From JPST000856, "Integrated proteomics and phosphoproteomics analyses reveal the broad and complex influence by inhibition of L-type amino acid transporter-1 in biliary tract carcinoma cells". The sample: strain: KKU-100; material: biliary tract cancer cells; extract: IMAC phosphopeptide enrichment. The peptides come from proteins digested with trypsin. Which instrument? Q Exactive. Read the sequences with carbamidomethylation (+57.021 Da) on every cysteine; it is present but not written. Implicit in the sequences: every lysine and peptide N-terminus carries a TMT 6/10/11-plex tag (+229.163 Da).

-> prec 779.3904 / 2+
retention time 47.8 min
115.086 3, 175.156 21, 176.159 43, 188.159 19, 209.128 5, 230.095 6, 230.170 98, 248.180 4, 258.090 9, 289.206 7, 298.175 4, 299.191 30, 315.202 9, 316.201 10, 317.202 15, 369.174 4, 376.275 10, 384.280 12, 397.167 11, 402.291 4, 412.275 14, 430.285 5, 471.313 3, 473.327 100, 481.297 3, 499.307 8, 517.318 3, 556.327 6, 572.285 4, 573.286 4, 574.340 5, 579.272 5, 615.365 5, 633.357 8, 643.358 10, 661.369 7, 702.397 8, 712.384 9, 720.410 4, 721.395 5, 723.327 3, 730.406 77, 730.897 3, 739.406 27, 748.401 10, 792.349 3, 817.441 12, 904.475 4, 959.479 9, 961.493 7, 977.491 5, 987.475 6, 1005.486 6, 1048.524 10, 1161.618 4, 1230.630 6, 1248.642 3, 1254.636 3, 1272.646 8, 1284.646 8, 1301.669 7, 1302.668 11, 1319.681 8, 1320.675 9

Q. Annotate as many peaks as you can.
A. 376.275 -> y_1 +K | 473.327 -> y_2 +P | 633.357 -> y_3 +C | 730.406 -> y_4 +P | 817.441 -> y_5 +S | 904.475 -> y_6 +S | 961.493 -> y_7 +G | 1048.524 -> y_8 +S | 1161.618 -> y_9 +L | 397.167 -> b_1 +S[Phospho] | 412.275 -> b_2-H3PO4 | 499.307 -> b_3-H3PO4 | 579.272 -> b_3-H2O | 556.327 -> b_4-H3PO4 | 643.358 -> b_5-H3PO4 | 723.327 -> b_5-H2O | 987.475 -> b_8-H3PO4 | 369.174 -> a_1 | 230.170 -> whole tag

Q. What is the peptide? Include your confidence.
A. S[Phospho]LSGSSPCPK [98%]

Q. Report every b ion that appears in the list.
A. b1.